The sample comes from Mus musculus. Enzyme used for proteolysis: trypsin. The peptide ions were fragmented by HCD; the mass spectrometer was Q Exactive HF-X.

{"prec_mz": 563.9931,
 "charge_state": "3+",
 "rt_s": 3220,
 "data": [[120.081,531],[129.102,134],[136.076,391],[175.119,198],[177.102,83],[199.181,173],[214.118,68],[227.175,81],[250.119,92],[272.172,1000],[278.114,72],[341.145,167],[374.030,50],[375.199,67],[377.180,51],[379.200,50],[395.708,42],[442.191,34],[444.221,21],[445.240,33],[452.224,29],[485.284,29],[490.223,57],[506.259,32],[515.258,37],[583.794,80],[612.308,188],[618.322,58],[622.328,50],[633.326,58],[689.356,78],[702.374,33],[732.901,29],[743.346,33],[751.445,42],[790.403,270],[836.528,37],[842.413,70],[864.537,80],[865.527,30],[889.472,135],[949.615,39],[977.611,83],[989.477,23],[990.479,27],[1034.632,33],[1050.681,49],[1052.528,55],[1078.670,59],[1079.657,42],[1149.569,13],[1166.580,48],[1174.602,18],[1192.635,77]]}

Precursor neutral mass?
The calculation (m/z − 1.00728) × 3 returns 1688.957 Da.

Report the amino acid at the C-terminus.
R, that is, arginine.

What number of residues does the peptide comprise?
16 residues in total.

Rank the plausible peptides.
{"LLSPRPSLLTPAGDPR": 0.99}

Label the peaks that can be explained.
[(175.119, "y1 +R"), (272.172, "y2 +P"), (444.221, "y4 +GD"), (515.258, "y5 +A"), (612.308, "y6 +P"), (227.175, "b2 +LL"), (751.445, "b7"), (864.537, "b8 +L"), (977.611, "b9 +L"), (1078.670, "b10 +T"), (199.181, "a2"), (949.615, "a9"), (341.145, "int PAGD")]